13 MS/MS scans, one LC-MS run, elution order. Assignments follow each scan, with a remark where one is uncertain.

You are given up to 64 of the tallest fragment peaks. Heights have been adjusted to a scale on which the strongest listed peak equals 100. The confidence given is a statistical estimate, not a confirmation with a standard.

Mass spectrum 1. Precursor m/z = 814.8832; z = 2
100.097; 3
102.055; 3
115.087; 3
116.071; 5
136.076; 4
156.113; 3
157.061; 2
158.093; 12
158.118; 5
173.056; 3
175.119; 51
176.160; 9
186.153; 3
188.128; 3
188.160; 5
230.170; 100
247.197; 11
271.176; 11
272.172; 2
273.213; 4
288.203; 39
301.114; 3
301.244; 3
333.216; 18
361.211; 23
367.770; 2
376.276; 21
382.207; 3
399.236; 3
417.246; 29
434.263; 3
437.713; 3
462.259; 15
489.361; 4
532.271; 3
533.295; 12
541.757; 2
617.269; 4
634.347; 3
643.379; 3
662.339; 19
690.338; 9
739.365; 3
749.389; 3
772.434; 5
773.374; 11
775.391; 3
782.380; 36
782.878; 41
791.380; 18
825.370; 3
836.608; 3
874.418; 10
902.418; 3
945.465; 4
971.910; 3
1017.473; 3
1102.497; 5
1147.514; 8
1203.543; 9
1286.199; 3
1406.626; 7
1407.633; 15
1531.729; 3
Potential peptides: {"(+229.16)-MTAEEM(+15.99)ASDELR as its M+1 isotope": "99%"}
Fragment assignments: 230.170 is intact tag; 175.119 is y1; 782.878 is parent-CH4SO 2+ 13C; 288.203 is y2; 782.380 is parent-CH4SO 2+; 417.246 is y3; 361.211 is b1; 662.339 is b4; 333.216 is a1; 791.380 is b5; 462.259 is b2; 158.093 is y1-NH3; 533.295 is b3; 773.374 is b5-H2O; 271.176 is y2-NH3; 874.418 is b6-CH4SO; 1203.543 is y11-CH4SO; 690.338 is y6; 1147.514 is b9-CH4SO; 1102.497 is y10-CH4SO; 399.236 is y3-H2O; 532.271 is y4; 902.418 is y8-CH4SO; 634.347 is a4; 434.263 is a2; 102.055 is Imm-E

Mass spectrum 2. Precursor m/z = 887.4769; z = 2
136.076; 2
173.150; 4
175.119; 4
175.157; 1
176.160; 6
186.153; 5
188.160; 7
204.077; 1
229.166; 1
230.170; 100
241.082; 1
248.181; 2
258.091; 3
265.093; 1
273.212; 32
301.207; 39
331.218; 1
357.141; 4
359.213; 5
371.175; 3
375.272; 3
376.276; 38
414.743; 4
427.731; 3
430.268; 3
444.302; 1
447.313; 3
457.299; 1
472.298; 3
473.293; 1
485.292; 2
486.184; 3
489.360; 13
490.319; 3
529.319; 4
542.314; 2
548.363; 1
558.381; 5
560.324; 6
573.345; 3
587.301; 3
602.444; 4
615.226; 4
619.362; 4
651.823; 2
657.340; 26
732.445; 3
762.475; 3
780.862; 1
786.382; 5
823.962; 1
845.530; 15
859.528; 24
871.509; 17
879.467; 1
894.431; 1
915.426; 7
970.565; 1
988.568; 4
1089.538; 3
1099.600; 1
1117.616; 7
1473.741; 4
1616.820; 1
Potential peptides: {"(+229.16)-APSGN(+0.98)EEPC(+57.02)LLK(+229.16)": "99%"}
Fragment assignments: 230.170 is intact tag; 301.207 is b1; 376.276 is y1; 273.212 is a1; 657.340 is b5; 859.528 is y5; 489.360 is y2; 1117.616 is y7; 915.426 is b7; 786.382 is b6; 602.444 is y3; 1473.741 is y11; 357.141 is PSGN(+0.98) internal; 615.226 is PSGN(+0.98)EE internal; 988.568 is y6; 486.184 is PSGN(+0.98)E internal; 371.175 is PC(+57.02)L internal; 258.091 is PC(+57.02) internal; 762.475 is y4; 485.292 is b3; 542.314 is b4; 457.299 is a3; 1099.600 is y7-H2O; 970.565 is y6-H2O

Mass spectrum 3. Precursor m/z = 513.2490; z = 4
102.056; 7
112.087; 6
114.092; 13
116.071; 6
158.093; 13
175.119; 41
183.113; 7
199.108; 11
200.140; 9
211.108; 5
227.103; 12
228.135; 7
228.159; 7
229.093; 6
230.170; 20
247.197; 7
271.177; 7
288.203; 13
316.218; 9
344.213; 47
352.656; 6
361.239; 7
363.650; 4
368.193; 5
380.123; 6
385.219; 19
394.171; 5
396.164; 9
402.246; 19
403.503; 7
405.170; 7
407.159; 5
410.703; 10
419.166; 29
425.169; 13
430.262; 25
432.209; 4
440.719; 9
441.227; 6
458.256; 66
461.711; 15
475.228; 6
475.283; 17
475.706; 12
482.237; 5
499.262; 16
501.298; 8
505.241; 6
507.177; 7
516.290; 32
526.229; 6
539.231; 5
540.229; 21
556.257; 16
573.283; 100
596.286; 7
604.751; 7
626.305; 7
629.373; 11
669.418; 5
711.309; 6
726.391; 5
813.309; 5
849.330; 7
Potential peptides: {"(+229.16)-NNDPELEEVNLNNIR with a calcium ion in place of two protons (+37.947 Da) (unlocalised)": "90%"}
Fragment assignments: 573.283 is b3; 458.256 is b2; 344.213 is b1; 175.119 is y1; 516.290 is y4; 430.262 is a2; 230.170 is intact tag; 402.246 is y3; 385.219 is y3-NH3; 499.262 is y4-NH3; 556.257 is b3-NH3; 288.203 is y2; 158.093 is y1-NH3; 227.103 is PE internal; 629.373 is y5; 199.108 is PE-CO internal; 316.218 is a1; 200.140 is NL-CO internal; 271.177 is y2-NH3; 102.056 is Imm-E; 626.305 is y10 2+; 228.135 is NL internal; 441.227 is b2-NH3; 112.087 is Imm-R-NH3; 229.093 is NN internal; 505.241 is y8 2+; 726.391 is y6-NH3

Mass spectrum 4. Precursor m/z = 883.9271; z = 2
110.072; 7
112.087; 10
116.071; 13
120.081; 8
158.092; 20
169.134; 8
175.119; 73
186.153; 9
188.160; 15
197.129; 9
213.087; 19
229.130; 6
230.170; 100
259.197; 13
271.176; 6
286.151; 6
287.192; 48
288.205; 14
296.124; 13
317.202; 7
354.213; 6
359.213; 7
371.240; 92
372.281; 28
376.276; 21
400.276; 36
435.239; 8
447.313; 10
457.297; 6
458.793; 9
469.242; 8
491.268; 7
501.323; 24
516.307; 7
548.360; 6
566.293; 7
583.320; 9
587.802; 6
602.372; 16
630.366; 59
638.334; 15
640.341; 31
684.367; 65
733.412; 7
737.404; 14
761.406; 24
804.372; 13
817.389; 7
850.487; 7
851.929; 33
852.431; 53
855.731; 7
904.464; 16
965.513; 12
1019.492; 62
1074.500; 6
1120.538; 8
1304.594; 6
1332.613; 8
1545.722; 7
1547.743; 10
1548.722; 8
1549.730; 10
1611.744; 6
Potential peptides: {"(+229.16)-GLTEME(+14.02)DTPDM(+15.99)LR": "90%"}
Fragment assignments: 230.170 is intact tag; 371.240 is y3-CH4SO; 175.119 is y1; 684.367 is y6-CH4SO; 1019.492 is b7; 630.366 is b4; 852.431 is parent-CH4SO 2+ 13C; 287.192 is b1; 400.276 is b2; 851.929 is parent-CH4SO 2+; 372.281 is a2; 501.323 is b3; 761.406 is b5; 158.092 is y1-NH3; 602.372 is a4; 904.464 is b6; 288.205 is y2; 259.197 is a1; 112.087 is Imm-R-NH3; 583.320 is y5-CH4SO; 1120.538 is b8; 435.239 is y3; 1332.613 is b10; 733.412 is a5; 271.176 is y2-NH3

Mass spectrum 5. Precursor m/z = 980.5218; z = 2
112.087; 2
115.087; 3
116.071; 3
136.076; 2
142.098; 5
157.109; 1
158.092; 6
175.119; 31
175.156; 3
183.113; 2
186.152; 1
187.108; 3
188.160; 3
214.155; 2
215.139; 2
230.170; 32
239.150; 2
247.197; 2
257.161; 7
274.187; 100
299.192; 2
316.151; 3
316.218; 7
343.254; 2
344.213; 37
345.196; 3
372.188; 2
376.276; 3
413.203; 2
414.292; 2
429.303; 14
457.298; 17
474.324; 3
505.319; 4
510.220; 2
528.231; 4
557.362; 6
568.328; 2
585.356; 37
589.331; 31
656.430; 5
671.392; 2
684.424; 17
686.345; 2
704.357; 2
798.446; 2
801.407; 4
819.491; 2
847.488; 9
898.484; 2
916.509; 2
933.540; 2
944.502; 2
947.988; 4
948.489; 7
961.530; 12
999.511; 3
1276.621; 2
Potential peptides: {"(+229.16)-NIQVYNPTPN(+0.98)SLDVR": "99%"}
Fragment assignments: 274.187 is y2; 344.213 is b1; 585.356 is b3; 230.170 is intact tag; 589.331 is y5; 175.119 is y1; 457.298 is b2; 684.424 is b4; 429.303 is a2; 961.530 is b6; 847.488 is b5; 257.161 is y2-NH3; 316.218 is a1; 158.092 is y1-NH3; 557.362 is a3; 656.430 is a4; 528.231 is PN(+0.98)SLD internal; 801.407 is y7; 999.511 is y9; 316.151 is N(+0.98)SL internal; 136.076 is Imm-Y; 112.087 is Imm-R-NH3; 944.502 is b6-NH3; 704.357 is y6; 568.328 is b3-NH3; 686.345 is y6-H2O; 819.491 is a5; 933.540 is a6; 372.188 is y3-NH3; 413.203 is PN(+0.98)SL internal; 1276.621 is y11; 157.109 is y1-H2O

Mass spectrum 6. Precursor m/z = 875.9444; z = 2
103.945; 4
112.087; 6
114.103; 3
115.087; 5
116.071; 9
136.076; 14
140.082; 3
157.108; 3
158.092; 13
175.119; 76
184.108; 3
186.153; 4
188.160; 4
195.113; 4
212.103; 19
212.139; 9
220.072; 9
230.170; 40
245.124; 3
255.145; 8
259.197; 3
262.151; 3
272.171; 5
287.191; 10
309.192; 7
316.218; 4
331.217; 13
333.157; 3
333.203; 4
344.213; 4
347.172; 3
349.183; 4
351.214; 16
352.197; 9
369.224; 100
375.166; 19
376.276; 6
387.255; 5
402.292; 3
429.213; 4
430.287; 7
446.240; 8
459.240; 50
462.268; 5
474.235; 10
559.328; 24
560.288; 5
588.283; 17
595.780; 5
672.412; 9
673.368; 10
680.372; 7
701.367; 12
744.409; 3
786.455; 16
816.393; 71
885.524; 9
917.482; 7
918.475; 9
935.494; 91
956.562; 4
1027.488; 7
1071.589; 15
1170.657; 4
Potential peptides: unknown

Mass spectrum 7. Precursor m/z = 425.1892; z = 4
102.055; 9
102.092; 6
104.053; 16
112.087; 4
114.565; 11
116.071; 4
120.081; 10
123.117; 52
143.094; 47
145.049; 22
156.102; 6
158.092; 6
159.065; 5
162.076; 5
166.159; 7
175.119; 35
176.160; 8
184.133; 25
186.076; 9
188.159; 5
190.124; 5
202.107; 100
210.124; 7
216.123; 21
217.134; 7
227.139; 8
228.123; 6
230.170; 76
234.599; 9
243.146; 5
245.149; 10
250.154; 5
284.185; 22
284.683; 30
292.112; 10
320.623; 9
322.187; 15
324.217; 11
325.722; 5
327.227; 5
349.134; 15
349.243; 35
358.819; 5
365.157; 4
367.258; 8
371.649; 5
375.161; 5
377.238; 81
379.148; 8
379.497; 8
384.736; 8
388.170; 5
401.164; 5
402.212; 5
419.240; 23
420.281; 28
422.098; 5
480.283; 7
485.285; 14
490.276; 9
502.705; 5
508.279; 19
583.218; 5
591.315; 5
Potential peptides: {"(+229.16)-FMTEDTTDAPFR, carrying a calcium ion in place of two protons (+37.947 Da) at an undetermined site": "90%"}
Fragment assignments: 377.238 is b1; 230.170 is intact tag; 349.243 is a1; 175.119 is y1; 419.240 is y3; 508.279 is b2; 104.053 is Imm-M; 322.187 is y2; 120.081 is Imm-F; 490.276 is y4; 102.055 is Imm-E; 480.283 is a2; 210.124 is y3 2+; 158.092 is y1-NH3; 591.315 is b3-H2O; 402.212 is y3-NH3; 112.087 is Imm-R-NH3

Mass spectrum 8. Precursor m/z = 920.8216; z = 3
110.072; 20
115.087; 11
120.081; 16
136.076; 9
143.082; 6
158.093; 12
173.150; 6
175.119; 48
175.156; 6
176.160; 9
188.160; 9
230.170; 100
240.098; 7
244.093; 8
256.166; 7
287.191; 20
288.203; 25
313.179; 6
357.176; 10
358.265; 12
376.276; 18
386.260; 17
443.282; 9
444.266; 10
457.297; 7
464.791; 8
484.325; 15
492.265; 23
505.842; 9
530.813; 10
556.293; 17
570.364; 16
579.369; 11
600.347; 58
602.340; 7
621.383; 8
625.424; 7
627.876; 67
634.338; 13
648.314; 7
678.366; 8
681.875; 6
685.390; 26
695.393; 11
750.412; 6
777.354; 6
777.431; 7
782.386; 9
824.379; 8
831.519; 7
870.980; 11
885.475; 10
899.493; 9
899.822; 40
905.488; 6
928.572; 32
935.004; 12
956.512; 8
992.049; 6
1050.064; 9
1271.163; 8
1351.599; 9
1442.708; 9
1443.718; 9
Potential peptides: {"(+229.16)-GVGPIK(+229.16)EN(+0.98)DEIEAGIDGVVSM(+15.99)R": "90%"}
Fragment assignments: 230.170 is intact tag; 627.876 is b8 2+; 600.347 is y6-CH4SO; 175.119 is y1; 685.390 is b9 2+; 287.191 is b1; 386.260 is b2; 570.364 is b7 2+; 935.004 is b14 2+; 158.093 is y1-NH3; 358.265 is a2; 870.980 is b12 2+; 357.176 is AGID internal; 885.475 is y9-CH4SO; 899.493 is parent-CH4SO 3+; 1443.718 is y14-CH4SO 13C; 443.282 is b3; 505.842 is b6 2+; 1442.708 is y14-CH4SO; 956.512 is y10-CH4SO; 625.424 is GPIK(+229.16) internal; 256.166 is GVV internal

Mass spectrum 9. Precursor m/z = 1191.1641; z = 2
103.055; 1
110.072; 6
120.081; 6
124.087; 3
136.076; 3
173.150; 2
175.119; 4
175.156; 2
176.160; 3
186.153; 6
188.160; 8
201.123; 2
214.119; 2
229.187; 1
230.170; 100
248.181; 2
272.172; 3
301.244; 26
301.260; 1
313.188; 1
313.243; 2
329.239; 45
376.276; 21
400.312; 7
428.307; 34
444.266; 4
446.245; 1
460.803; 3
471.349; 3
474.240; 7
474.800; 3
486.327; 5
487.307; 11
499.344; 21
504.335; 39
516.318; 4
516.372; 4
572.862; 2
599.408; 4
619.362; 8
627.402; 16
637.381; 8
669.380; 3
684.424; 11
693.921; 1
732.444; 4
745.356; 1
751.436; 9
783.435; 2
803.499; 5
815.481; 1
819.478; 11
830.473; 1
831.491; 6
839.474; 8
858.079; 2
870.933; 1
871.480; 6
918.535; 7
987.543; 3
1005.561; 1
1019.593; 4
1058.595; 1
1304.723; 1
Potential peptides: {"(+229.16)-VVAQGFSSAN(+0.98)GITVSLDQK(+229.16) as its M+1 isotope": "90%"}
Fragment assignments: 230.170 is intact tag; 329.239 is b1; 504.335 is y2; 428.307 is b2; 301.244 is a1; 499.344 is b3; 376.276 is y1; 627.402 is b4; 487.307 is y2-NH3; 684.424 is b5; 819.478 is y5; 619.362 is y3; 400.312 is a2; 120.081 is Imm-F; 831.491 is b6; 486.327 is y2-H2O; 803.499 is a6; 1019.593 is y7; 732.444 is y4; 599.408 is a4; 987.543 is b8-H2O; 471.349 is a3; 201.123 is TV internal; 1304.723 is y10; 1005.561 is b8

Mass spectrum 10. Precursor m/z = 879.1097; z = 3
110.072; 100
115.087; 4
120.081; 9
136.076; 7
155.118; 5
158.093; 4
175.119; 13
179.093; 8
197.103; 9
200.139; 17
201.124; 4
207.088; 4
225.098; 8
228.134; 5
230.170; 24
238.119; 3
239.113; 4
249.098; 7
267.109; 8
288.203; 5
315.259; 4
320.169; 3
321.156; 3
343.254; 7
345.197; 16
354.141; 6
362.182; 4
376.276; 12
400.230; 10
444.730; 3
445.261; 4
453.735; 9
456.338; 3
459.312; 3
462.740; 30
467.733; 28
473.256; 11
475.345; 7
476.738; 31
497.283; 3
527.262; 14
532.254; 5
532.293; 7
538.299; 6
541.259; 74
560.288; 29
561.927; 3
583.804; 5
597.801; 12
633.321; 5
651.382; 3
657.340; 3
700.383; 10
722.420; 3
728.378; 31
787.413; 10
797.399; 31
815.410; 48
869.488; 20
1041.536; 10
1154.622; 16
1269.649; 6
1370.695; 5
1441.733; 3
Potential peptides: {"(+229.16)-DQSPASHEIATN(+0.98)LGDFAISLYR": "99%"}
Fragment assignments: 110.072 is Imm-H; 541.259 is b8 2+; 815.410 is b6; 728.378 is b5; 797.399 is b6-H2O; 476.738 is b7 2+; 560.288 is b3; 467.733 is b7-H2O 2+; 230.170 is intact tag; 869.488 is y7; 345.197 is b1; 1154.622 is y10; 175.119 is y1; 597.801 is b9 2+; 473.256 is b2; 1041.536 is y9; 787.413 is a6; 700.383 is a5; 197.103 is SH-CO internal; 120.081 is Imm-F; 225.098 is SH internal; 267.109 is HE internal; 249.098 is HE-H2O internal; 532.293 is a3; 136.076 is Imm-Y; 1269.649 is y11; 354.141 is SHE internal; 538.299 is y4; 633.321 is b10 2+; 532.254 is b8-H2O 2+; 1370.695 is y12; 201.124 is IS internal; 239.113 is HE-CO internal; 207.088 is SH-H2O internal; 158.093 is y1-NH3; 445.261 is a2; 722.420 is y6; 651.382 is y5; 321.156 is y2-NH3; 1441.733 is y13; 657.340 is b4

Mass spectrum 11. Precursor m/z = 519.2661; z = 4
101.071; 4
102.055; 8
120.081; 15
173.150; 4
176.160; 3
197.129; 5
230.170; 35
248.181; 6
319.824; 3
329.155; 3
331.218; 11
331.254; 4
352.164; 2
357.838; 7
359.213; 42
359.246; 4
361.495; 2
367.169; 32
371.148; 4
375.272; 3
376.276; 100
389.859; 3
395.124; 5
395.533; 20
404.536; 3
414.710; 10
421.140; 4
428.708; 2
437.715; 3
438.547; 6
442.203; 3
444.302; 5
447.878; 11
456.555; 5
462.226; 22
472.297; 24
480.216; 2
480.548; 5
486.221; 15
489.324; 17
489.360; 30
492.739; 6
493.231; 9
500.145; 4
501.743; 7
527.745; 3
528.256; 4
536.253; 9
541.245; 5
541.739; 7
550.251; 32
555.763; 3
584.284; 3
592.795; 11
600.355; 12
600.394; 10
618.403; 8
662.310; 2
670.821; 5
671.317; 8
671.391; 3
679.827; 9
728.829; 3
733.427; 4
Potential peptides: {"(+229.16)-ELQAFENIEDEIK(+229.16) and a calcium ion in place of two protons (+37.947 Da), position not fixed by the fragments": "90%"}
Fragment assignments: 376.276 is y1; 359.213 is b1; 230.170 is intact tag; 489.360 is y2; 472.297 is b2; 120.081 is Imm-F; 600.355 is b3; 331.218 is a1; 600.394 is y3-H2O; 102.055 is Imm-E; 618.403 is y3; 444.302 is a2; 395.124 is E(+37.95)NI internal; 101.071 is Imm-Q; 359.246 is y1-NH3; 733.427 is y4; 500.145 is AFE(+37.95)N internal; 671.391 is b4

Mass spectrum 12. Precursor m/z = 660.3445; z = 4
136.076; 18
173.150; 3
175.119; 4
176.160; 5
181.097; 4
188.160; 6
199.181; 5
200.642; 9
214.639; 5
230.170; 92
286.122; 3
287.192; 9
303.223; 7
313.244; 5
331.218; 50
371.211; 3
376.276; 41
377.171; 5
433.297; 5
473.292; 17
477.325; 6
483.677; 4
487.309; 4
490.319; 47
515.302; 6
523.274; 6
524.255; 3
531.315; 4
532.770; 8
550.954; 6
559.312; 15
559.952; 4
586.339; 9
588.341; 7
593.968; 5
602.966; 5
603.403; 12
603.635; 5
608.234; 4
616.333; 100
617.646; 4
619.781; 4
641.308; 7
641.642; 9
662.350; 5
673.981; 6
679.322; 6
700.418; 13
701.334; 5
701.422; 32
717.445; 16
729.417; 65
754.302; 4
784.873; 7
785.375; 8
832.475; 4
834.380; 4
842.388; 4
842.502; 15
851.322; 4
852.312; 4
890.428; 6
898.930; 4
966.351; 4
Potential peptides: {"(+229.16)-TPMGIILDALEQQEDNINK(+229.16) + a potassium ion in place of a proton (+37.956 Da) (site open)": "90%"}
Fragment assignments: 616.333 is b4; 230.170 is intact tag; 729.417 is b5; 331.218 is b1; 490.319 is y2; 376.276 is y1; 701.422 is a5; 473.292 is y2-NH3; 717.445 is y4; 559.312 is b3; 842.502 is b6; 700.418 is y4-NH3; 603.403 is y3; 785.375 is y11 2+ 13C; 303.223 is a1; 588.341 is a4; 784.873 is y11 2+; 890.428 is y13-NH3 2+; 842.388 is y12 2+; 619.781 is y8-NH3 2+; 531.315 is a3; 832.475 is y5; 898.930 is y13 2+; 286.122 is PMG internal

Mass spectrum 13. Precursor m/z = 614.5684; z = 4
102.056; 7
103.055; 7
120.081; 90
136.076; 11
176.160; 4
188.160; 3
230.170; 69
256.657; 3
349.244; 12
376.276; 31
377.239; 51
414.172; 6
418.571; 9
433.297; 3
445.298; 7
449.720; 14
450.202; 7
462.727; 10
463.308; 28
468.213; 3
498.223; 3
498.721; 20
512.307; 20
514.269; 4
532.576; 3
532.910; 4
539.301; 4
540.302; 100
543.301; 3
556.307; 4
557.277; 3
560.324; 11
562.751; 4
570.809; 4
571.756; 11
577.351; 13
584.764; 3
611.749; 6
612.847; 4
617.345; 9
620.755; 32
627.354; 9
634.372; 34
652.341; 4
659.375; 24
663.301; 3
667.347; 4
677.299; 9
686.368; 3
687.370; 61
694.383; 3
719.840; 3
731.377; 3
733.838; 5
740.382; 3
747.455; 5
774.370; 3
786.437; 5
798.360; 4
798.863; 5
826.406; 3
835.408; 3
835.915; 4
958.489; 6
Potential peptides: {"(+229.16)-FYFVGDEDLLEIIGNSK(+229.16) and a calcium ion in place of two protons (+37.947 Da), position not fixed by the fragments": "90%"}
Fragment assignments: 540.302 is b2; 120.081 is Imm-F; 230.170 is intact tag; 687.370 is b3; 377.239 is b1; 634.372 is y4; 376.276 is y1; 463.308 is y2; 659.375 is a3; 512.307 is a2; 577.351 is y3; 349.244 is a1; 136.076 is Imm-Y; 560.324 is y3-NH3; 617.345 is y4-NH3; 627.354 is y9 2+; 445.298 is y2-H2O; 102.056 is Imm-E; 958.489 is b6; 747.455 is y5; 786.437 is b4; 835.915 is y13 2+ 13C; 514.269 is y7 2+; 570.809 is y8 2+; 826.406 is y13-H2O 2+; 740.382 is y11-H2O 2+; 835.408 is y13 2+

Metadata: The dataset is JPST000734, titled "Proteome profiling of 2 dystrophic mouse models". The sample material stems from Mus musculus. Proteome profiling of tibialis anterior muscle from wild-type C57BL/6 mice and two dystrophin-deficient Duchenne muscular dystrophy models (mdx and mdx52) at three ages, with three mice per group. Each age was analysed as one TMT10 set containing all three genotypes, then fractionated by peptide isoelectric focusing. Experimental condition: strain: C57BL/6 background; material: tibialis anterior muscle; health: mixed: healthy and Duchenne muscular dystrophy models; time: 80 weeks of age; multiplexed genotypes: wild type, mdx, mdx52 (3 mice each); fraction: IEF fraction 16. The peptides result from digestion with trypsin. Instrument = Q Exactive; fragmentation = HCD.